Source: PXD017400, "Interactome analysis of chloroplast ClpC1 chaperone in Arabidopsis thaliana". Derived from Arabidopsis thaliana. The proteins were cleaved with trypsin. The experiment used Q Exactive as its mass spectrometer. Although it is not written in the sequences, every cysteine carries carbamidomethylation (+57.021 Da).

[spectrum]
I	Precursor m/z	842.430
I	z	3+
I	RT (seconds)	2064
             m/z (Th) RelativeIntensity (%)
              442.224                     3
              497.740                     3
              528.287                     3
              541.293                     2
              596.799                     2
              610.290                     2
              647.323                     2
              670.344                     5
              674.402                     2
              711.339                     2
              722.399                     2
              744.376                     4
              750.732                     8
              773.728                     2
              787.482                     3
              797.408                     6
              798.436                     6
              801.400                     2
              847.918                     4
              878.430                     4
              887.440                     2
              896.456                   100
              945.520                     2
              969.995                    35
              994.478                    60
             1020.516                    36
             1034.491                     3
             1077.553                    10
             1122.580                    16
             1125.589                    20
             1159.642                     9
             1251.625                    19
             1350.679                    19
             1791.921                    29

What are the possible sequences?
STSPLTFPTSGVVEKPWTSYNAR
Chance of being right: 99%

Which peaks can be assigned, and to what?
- y5, 610.290
- y6, 711.339
- y8, 994.478
- y8(2+), 497.740
- y9, 1122.580
- y10, 1251.625
- y11, 1350.679
- y14(2+), 797.408
- y15(2+), 847.918
- y16, 1791.921
- y16(2+), 896.456
- y17(2+), 969.995
- y18(2+), 1020.516
- y20(2+), 1125.589
- y16-18(2+), 887.440